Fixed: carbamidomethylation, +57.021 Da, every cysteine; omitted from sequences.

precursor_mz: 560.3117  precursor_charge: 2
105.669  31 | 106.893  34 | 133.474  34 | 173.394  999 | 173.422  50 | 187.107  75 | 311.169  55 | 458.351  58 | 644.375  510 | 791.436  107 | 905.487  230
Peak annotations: 644.375 is y6; 791.436 is y7; 905.487 is y8; 311.169 is b3-H2O
Top hit: LTNFPTIASR
Match confidence: 90%
Also possible: none close
Modifications: none; Error: +0.4 ppm; Bonds covered: 3 of 9; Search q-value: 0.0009; Protein's organism: Ferrimicrobium acidiphilum; Peptide ends: one end was not made by the enzyme; Residues whose order the peaks leave open: L1-T2, P5-R10

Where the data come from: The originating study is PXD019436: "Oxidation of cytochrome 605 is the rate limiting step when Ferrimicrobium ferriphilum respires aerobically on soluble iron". Species of origin: Ferrimicrobium acidiphilum DSM 19497. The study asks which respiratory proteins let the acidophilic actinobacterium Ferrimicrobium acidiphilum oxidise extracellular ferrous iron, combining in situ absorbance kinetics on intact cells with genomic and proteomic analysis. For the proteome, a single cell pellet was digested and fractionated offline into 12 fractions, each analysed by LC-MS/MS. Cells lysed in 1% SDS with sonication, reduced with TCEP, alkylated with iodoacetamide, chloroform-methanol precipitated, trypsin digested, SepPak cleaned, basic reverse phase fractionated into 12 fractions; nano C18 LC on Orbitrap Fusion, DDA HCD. Digestion enzyme: trypsin. Precursors were fragmented using HCD; instrument: Orbitrap Fusion.